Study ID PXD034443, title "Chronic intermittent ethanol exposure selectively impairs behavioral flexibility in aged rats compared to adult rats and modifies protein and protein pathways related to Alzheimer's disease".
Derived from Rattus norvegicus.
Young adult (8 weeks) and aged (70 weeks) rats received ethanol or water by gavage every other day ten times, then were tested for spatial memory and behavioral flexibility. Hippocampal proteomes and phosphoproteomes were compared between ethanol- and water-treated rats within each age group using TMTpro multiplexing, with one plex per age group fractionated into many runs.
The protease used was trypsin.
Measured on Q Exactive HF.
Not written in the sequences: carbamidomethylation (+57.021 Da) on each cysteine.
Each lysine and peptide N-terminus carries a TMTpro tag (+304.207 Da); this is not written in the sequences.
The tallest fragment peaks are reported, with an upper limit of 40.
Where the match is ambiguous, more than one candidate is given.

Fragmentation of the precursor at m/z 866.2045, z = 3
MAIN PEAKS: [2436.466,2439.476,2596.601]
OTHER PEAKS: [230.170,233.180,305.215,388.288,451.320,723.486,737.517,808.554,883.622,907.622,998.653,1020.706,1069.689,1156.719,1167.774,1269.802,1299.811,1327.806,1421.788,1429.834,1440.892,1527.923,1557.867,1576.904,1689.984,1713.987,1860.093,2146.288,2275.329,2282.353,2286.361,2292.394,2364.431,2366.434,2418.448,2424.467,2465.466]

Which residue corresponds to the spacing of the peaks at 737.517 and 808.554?
With a residue mass of 71.037, alanine (A) matches the gap of 71.037.

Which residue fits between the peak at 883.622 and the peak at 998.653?
Subtraction gives 115.031, which matches the residue mass of aspartate (D) (115.027).

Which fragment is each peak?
{"prec": 2596.601, "y2": 883.622, "b4": 1020.706, "b3": 907.622, "b10": 1713.987, "b6": 1327.806, "b1": 737.517, "y5": 1156.719, "b5": 1167.774, "y8": 1576.904, "y1": 451.320, "b2": 808.554, "b7": 1440.892, "tag ion": 305.215, "y4": 1069.689, "y7": 1429.834, "b8": 1527.923, "y3": 998.653, "b11": 2146.288, "y6": 1269.802, "y11": 1860.093, "y9": 1689.984, "a6": 1299.811}

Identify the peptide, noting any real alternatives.
KAVIFCLSADKK
P(correct): 99%